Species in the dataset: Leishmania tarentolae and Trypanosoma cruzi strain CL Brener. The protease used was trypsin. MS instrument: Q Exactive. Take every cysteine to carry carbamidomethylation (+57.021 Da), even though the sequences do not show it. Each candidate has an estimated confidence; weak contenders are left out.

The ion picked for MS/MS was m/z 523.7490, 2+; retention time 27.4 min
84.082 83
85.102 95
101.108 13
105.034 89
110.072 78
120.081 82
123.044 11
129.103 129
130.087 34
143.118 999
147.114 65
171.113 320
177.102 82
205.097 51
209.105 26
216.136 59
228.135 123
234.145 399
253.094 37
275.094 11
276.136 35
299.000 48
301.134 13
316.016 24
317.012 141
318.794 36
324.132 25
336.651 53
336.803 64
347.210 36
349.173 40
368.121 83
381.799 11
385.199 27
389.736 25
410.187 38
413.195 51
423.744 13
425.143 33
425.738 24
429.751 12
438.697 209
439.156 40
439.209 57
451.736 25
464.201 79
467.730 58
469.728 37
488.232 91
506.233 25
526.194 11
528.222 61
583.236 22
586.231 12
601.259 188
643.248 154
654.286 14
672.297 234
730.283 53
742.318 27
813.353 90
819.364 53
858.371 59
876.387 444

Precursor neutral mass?
Evaluating 2 × (m/z − 1.00728) gives 1045.483 Da.

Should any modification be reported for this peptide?
No, none.

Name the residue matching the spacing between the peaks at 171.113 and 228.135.
The gap amounts to 57.022; the matching residue is glycine (G) at residue mass 57.021.

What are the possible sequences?
AVGFAHDDSK, 99%

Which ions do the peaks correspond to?
84.082 imm. K-NH3, 101.108 imm. K, 110.072 imm. H, 120.081 imm. F, 129.103 y1-H2O+, 130.087 y1-NH3+, 143.118 a2+, 147.114 y1+, 171.113 b2+, 177.102 internal GF-CO, 205.097 internal GF, 209.105 internal AH, 216.136 y2-H2O+, 228.135 b3+, 234.145 y2+, 253.094 internal HD, 276.136 internal GFA, 301.134 y5++, 324.132 internal AHD, 336.651 y6++, 349.173 y3+, 368.121 internal HDD, 410.187 y7++, 413.195 internal GFAH, 438.697 y8++, 439.156 internal AHDD, 464.201 y4+, 488.232 y9++, 601.259 y5+, 654.286 y6-H2O+, 672.297 y6+, 813.353 b8+, 819.364 y7+, 858.371 y8-H2O+, 876.387 y8+

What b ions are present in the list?
b2, b3 and b8.

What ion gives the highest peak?
Ion: a2+. m/z: 143.118. Corresponds to the first 2 residues (AV), charge 1+, minus CO.

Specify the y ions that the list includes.
y1, y2, y3, y4, y5, y6, y7, y8 and y9.

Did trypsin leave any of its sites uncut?
None.